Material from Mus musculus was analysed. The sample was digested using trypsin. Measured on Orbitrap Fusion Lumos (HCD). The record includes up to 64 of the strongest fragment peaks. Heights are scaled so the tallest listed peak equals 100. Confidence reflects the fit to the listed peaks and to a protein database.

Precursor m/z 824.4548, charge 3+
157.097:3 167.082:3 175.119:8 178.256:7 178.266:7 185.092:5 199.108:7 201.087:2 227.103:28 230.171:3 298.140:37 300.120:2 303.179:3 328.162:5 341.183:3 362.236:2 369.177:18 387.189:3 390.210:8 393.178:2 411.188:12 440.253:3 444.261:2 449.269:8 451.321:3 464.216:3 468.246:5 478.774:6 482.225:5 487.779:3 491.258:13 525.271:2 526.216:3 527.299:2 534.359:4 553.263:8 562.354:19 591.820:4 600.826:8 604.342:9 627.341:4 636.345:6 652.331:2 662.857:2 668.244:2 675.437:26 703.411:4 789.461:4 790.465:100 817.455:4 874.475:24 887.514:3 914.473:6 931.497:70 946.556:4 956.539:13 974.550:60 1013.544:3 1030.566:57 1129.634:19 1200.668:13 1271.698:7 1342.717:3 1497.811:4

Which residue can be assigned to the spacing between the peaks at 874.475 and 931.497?
With a residue mass of 57.021, glycine (G) matches the gap of 57.022.

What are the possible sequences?
[TMTpro]-GSILDPSPEAAVVGGNVLTSQR (confidence 99%)

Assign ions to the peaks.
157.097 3 VG internal
167.082 3 PS-H2O internal
175.119 8 y1
178.256 7 unassigned
178.266 7 unassigned
185.092 5 PS internal
199.108 7 PE-CO internal
201.087 2 EA internal
227.103 28 PE internal
230.171 3 unassigned
298.140 37 PEA internal
300.120 2 DPS internal
303.179 3 y2
328.162 5 VGGN internal
341.183 3 unassigned
362.236 2 b1
369.177 18 PEAA internal
387.189 3 unassigned
390.210 8 y3
393.178 2 unassigned
411.188 12 PSPE internal
440.253 3 unassigned
444.261 2 unassigned
449.269 8 b2
451.321 3 unassigned
464.216 3 unassigned
468.246 5 PEAAV internal
478.774 6 unassigned
482.225 5 PSPEA internal
487.779 3 unassigned
491.258 13 y4
525.271 2 unassigned
526.216 3 unassigned
527.299 2 unassigned
534.359 4 a3
553.263 8 PSPEAA internal
562.354 19 b3
591.820 4 unassigned
600.826 8 unassigned
604.342 9 y5
627.341 4 unassigned
636.345 6 unassigned
652.331 2 unassigned
662.857 2 unassigned
668.244 2 unassigned
675.437 26 b4
703.411 4 y6
789.461 4 unassigned
790.465 100 b5
817.455 4 y7
874.475 24 y8
887.514 3 b6
914.473 6 y9-NH3
931.497 70 y9
946.556 4 a7
956.539 13 b7-H2O
974.550 60 b7
1013.544 3 y10-NH3
1030.566 57 y10
1129.634 19 y11
1200.668 13 y12
1271.698 7 unassigned
1342.717 3 b11
1497.811 4 y15

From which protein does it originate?
5-oxoprolinase (Oplah, Q8K010), residues 1064 to 1085.

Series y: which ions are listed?
y1, y2, y3, y4, y5, y6, y7, y8, y9, y10, y11, y12 and y15.